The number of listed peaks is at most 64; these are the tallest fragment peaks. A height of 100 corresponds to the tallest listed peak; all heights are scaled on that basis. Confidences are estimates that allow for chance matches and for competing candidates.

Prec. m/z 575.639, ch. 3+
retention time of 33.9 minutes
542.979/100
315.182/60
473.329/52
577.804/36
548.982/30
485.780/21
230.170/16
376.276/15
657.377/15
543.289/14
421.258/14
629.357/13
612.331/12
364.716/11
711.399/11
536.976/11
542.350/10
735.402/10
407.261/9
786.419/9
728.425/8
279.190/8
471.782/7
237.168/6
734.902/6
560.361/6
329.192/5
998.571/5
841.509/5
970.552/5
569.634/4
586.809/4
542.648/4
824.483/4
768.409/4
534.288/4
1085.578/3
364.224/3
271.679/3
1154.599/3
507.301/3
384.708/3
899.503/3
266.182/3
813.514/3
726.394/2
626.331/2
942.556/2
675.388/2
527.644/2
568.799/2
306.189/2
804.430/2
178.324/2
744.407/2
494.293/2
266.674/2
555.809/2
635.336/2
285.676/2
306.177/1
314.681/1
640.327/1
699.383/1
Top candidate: [TMT6plex]-RAGDVLEDS[Phospho]PK[TMT6plex]
Estimated probability: 99%
Modifications: a TMT 6/10/11-plex tag on the N-terminus, phosphorylation on S9 and a TMT 6/10/11-plex tag on K11; Formula: C65[13C]8H124N17[15N]2O26P; Monoisotopic mass: 1723.8912 Da; Bond coverage: 7 of 10; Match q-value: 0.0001; From protein: Hepatoma-derived growth factor (Hdgf, P51859); Protein's organism: Mus musculus; Order taken from the database: R1-D4
Interpreted peaks:
intact tag 230.170
y2²⁺ 237.168
y3-H3PO4²⁺ 271.679
b4-H2O²⁺ 306.177
b4²⁺ 315.182
y4-H3PO4²⁺ 329.192
b5²⁺ 364.716
y1 376.276
b6²⁺ 421.258
y2 473.329
b7²⁺ 485.780
b8-H2O²⁺ 534.288
y3-H3PO4 542.350
parent-H3PO4³⁺ 542.979
b8²⁺ 543.289
parent-H2O³⁺ 569.634
b9-H3PO4²⁺ 577.804
b4-NH3 612.331
b10-H3PO4²⁺ 626.331
b4 629.357
y3 640.327
y4-H3PO4 657.377
b5-NH3 711.399
b5 728.425
y5-H3PO4 786.419
a6 813.514
b6-NH3 824.483
b6 841.509
y6-H3PO4 899.503
a7 942.556
b7 970.552
y7-H3PO4 998.571
b8 1085.578
b9-H3PO4 1154.599

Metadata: The origin of the sample is Mus musculus. Recorded for this sample: strain: C57BL/6J; material: quadriceps muscle; extract: TiO2 phosphopeptide enrichment (acetyl-lysine flow-through); sex: male; mixed groups: young, aged, aged + Corylin, pooled reference. The proteins had been digested by trypsin. Instrument used: Orbitrap Fusion Lumos.